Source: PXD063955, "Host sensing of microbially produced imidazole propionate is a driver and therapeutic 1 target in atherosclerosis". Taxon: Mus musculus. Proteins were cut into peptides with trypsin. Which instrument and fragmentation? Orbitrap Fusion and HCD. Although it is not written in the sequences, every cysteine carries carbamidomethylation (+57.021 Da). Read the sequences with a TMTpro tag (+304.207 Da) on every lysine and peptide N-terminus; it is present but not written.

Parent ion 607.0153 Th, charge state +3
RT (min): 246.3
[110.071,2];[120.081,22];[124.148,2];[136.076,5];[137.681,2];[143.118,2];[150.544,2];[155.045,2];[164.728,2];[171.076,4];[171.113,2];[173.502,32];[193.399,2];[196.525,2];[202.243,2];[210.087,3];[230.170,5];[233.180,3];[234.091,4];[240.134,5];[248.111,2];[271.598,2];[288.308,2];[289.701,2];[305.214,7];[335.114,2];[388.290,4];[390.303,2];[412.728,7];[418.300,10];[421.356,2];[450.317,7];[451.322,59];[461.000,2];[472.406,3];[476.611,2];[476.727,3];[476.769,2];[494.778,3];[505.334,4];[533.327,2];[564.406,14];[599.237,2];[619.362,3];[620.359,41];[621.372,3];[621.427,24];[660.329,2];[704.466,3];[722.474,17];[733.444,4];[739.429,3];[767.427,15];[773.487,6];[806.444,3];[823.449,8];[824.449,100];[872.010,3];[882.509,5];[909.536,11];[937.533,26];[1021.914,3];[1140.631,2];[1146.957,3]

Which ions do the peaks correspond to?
[(120.081, "F immonium"), (143.118, "int(GL-CO)"), (171.113, "int(GL)"), (305.214, "intact tag"), (390.303, "a1"), (418.300, "b1"), (451.322, "y1"), (505.334, "b2"), (564.406, "y2"), (620.359, "b3"), (621.427, "y3"), (704.466, "y4-H2O"), (722.474, "y4"), (739.429, "a4"), (767.427, "b4"), (806.444, "b5-H2O"), (824.449, "b5"), (882.509, "y5"), (909.536, "a6"), (937.533, "b6")]

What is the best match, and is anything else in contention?
LSDFGLCTGLK
Match confidence: 0.99

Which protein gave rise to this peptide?
Serine/threonine-protein kinase 38 (Stk38, Q91VJ4), residues 228 to 238 (other genes whose proteins hold it: 1).

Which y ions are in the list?
y1, y2, y3, y4 and y5.

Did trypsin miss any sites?
No, none.

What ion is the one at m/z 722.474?
m/z 722.474 is due to y4, that is, the last 4 residues (TGLK), charge 1+.